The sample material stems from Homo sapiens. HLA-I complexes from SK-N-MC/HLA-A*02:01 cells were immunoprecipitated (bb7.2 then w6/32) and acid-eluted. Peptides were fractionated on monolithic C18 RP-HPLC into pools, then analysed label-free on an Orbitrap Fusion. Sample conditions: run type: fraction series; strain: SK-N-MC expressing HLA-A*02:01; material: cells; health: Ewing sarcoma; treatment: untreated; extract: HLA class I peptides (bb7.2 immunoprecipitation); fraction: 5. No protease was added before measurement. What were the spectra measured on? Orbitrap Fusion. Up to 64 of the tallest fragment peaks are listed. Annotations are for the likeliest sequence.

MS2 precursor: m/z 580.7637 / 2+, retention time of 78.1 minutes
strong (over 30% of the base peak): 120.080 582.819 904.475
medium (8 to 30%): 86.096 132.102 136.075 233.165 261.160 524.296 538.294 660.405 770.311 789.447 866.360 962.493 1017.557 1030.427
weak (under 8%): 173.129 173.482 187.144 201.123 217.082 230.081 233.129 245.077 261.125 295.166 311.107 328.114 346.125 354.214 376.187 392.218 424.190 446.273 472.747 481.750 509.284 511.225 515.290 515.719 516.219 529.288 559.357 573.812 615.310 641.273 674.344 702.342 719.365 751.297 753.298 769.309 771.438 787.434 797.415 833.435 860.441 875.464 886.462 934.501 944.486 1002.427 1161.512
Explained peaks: 86.10 immonium L/I, 132.10 y1, 136.08 immonium Y, 295.17 y2, 311.11 b2, 392.22 y3, 424.19 b3, 511.23 b4, 751.30 b6-H2O, 769.31 b6, 866.36 b7
Candidate sequences:
  YM[Oxidation]LSEEPYI (confidence 0.90)
Formula: C53H77N9O18S | Monoisotopic mass: 1159.5107 Da | Error: +1.8 ppm | Bond coverage: 6 of 8 | From protein: DNA topoisomerase 2-binding protein 1 (TOPBP1, Q92547) | Protein positions: 435-443 | Species: Homo sapiens | Order taken from the database: Y1-M2